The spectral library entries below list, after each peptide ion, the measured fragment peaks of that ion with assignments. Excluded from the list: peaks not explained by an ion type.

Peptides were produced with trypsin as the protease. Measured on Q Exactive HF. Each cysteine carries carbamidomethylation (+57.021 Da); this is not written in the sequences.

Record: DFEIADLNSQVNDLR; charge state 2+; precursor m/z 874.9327
158.093 11 y1-NH3
175.119 29 y1
215.140 12 internal-EI-CO
235.108 100 a2
243.133 9 internal-EI
263.103 92 b2
288.204 65 y2
300.156 9 internal-IAD
392.146 79 b3
505.233 11 b4
517.275 10 y4
831.433 20 y7
945.480 13 y8
1244.631 9 y11
Confidence in the match: high, 99%